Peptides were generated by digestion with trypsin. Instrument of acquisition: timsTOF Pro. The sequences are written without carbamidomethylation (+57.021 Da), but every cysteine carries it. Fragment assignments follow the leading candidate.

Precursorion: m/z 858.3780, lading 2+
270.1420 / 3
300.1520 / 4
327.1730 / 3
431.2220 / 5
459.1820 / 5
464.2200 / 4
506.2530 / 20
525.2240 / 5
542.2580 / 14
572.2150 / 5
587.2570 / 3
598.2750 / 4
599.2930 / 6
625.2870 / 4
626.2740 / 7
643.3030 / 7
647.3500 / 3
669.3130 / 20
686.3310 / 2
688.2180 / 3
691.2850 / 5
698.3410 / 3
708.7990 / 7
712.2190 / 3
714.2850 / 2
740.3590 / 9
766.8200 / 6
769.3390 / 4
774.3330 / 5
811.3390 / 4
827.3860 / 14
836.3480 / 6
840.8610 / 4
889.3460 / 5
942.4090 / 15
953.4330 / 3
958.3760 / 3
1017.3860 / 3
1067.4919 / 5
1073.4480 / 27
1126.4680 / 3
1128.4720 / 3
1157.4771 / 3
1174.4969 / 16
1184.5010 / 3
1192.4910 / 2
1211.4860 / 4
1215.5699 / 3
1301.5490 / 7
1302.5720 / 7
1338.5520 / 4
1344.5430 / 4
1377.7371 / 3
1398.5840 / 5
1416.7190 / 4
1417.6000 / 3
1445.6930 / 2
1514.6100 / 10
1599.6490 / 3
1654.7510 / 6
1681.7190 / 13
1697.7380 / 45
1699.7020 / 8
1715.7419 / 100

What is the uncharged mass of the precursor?
Neutral mass: 1714.741 Da; formula: (m/z − 1.00728) × 2.

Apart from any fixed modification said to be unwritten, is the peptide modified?
None.

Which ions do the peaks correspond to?
506.2530 -> y4 | 669.3130 -> y5 +Y | 740.3590 -> y6 +A | 827.3860 -> y7 +S | 942.4090 -> y8 +D | 1073.4480 -> y9 +M | 1174.4969 -> y10 +T | 1302.5720 -> y11 +Q | 708.7990 -> y12^2+ +N | 300.1520 -> b3 +ALD | 542.2580 -> b5 +NQ | 643.3030 -> b6 +T | 774.3330 -> b7 +M | 1157.4771 -> y10-NH3 | 1398.5840 -> y12-H2O | 1514.6100 -> y13-NH3 | 525.2240 -> b5-NH3 | 625.2870 -> b6-H2O | 626.2740 -> b6-NH3 | 958.3760 -> b9-H2O | 1192.4910 -> b11-H2O | 1715.7419 -> p | 459.1820 -> DNQT internal

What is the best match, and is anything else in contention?
  ALDNQTMDSAYETTR, 0.99

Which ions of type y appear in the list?
y4, y5, y6, y7, y8, y9, y10, y11 and y12.

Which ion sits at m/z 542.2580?
The ion observed at m/z 542.2580 is b5. It represents the first 5 residues (ALDNQ), charge 1+.